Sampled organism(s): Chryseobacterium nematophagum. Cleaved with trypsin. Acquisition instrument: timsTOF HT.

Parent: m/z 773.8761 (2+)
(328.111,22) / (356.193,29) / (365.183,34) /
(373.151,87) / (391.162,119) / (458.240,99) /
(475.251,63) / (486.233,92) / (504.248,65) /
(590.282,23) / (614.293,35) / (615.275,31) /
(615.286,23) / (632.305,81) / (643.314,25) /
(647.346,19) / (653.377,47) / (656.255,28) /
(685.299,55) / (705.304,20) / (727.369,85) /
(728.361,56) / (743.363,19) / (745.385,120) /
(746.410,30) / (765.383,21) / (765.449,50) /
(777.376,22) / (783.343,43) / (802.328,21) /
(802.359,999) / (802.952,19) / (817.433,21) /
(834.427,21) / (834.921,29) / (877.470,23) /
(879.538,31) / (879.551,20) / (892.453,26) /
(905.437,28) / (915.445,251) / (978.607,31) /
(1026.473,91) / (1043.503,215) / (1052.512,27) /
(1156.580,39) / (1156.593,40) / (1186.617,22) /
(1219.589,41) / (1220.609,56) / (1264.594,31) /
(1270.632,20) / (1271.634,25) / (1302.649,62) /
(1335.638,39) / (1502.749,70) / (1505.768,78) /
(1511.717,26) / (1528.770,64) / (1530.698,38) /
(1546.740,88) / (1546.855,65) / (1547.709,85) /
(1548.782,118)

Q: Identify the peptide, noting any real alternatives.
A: EFNIQIPDDQAEK, very high, 99%

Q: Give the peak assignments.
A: 475.251 is y4, 590.282 is y5, 705.304 is y6, 802.359 is y7, 915.445 is y8, 1043.503 is y9, 1156.580 is y10, 1270.632 is y11, 391.162 is b3, 504.248 is b4, 632.305 is b5, 745.385 is b6, 1026.473 is y9-NH3, 373.151 is b3-H2O, 486.233 is b4-H2O, 614.293 is b5-H2O, 615.275 is b5-NH3, 728.361 is b6-NH3, 1546.740 is p, 356.193 is internal NIQ, 656.255 is internal PDDQAE, 1271.634 is y11 iso1